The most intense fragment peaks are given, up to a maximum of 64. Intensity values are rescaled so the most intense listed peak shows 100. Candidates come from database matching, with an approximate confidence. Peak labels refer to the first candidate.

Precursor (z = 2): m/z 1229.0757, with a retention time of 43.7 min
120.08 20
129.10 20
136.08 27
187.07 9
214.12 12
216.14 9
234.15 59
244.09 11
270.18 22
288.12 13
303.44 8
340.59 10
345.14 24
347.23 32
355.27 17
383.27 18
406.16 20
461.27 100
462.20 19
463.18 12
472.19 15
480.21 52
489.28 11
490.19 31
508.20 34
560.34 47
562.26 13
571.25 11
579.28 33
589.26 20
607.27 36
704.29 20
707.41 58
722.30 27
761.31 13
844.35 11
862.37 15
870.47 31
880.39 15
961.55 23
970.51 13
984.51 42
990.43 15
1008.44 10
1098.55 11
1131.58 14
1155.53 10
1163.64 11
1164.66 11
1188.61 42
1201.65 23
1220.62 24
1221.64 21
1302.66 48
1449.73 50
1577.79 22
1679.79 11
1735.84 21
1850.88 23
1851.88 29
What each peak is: 234.15 [y(2)+], 347.23 [y(3)+], 461.27 [y(4)+], 560.34 [y(5)+], 707.41 [y(6)+], 870.47 [y(7)+], 984.51 [y(8)+], 1131.58 [y(9)+], 1188.61 [y(10)+], 1302.66 [y(11)+], 1449.73 [y(12)+], 1577.79 [y(13)+], 1735.84 [y(15)+], 1850.88 [y(16)+], 288.12 [b(3)+], 345.14 [b(4)+], 508.20 [b(5)+], 607.27 [b(6)+], 722.30 [b(7)+], 1008.44 [b(10)+], 129.10 [y(1)-H2O+], 216.14 [y(2)-H2O+], 490.19 [b(5)-H2O+], 589.26 [b(6)-H2O+], 704.29 [b(7)-H2O+], 761.31 [b(8)-H2O+], 990.43 [b(10)-H2O+], 480.21 [a(5)+], 579.28 [a(6)+], 187.07 [int(GE)], 214.12 [int(VN)], 244.09 [int(GEG)], 120.08 [Imm-F], 136.08 [Imm-Y], 1851.88 [y(16)+ 13C]
Putative peptide: TGEGYVDGTQFNGFNYFVNISK
Assignment confidence: high, 99%
Molecular formula: C112H157N27O36
Share of listed intensity explained: 74%
Bonds covered: 17 of 21
Source protein: TonB-dependent receptor plug (Celly_1082, F0REV6)
Residues: 274-295
Observed mass: 2456.137 Da
Specificity: one end was not made by the enzyme

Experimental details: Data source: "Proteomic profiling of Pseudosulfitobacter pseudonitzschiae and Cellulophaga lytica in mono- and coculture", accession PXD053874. The study's record names Cellulophaga lytica and Pseudosulfitobacter pseudonitzschiae. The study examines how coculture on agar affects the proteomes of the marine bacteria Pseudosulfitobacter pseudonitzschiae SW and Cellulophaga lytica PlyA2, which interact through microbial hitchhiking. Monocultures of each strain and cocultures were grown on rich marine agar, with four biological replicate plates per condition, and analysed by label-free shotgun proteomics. Sample conditions: material: cells from agar colonies; medium: RMAR agar (1.2% agar). Digestion of the proteins employed trypsin. Spectra from Orbitrap Exploris 480, fragmentation method HCD.